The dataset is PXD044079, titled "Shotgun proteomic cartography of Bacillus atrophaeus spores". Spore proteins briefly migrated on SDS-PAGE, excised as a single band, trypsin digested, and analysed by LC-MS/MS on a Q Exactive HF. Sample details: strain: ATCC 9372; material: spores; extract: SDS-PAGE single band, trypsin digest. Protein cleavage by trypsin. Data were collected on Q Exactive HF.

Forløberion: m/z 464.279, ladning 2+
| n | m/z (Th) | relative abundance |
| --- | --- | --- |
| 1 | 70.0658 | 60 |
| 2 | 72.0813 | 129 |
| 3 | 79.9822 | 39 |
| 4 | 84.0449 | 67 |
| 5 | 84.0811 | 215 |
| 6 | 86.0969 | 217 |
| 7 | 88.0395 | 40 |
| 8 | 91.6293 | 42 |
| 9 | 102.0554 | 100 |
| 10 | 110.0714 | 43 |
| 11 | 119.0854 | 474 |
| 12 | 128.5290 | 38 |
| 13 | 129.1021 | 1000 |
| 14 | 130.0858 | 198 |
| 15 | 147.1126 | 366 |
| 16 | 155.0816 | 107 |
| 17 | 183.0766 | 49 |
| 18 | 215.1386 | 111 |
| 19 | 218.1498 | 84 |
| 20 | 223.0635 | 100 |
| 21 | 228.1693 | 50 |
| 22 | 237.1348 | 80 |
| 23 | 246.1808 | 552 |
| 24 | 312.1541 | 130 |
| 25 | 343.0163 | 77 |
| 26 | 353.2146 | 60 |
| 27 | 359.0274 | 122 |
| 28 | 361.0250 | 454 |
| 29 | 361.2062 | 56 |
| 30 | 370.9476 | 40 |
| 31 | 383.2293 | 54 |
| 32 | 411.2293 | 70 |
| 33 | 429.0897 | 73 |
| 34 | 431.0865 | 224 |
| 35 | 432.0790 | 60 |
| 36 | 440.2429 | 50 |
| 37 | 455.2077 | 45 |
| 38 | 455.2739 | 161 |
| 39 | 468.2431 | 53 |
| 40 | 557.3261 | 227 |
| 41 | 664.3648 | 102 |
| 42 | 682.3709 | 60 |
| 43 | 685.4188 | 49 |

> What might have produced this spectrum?
ELKPVDVK, probability 99%

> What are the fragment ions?
147.1126 = y1 | 246.1808 = y2 | 361.2062 = y3 | 557.3261 = y5 | 685.4188 = y6 | 682.3709 = b6 | 129.1021 = y1-H2O | 130.0858 = y1-NH3 | 228.1693 = y2-H2O | 353.2146 = b3-H2O | 664.3648 = b6-H2O | 102.0554 = a1 | 215.1386 = a2 | 455.2739 = precursor-H2O^2 | 312.1541 = PVD internal | 70.0658 = Imm-P | 72.0813 = Imm-V | 84.0449 = Imm-E-H2O | 84.0811 = Imm-K-NH3 | 86.0969 = Imm-L/I | 88.0395 = Imm-D

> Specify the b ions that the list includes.
b6.

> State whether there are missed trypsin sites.
It has none.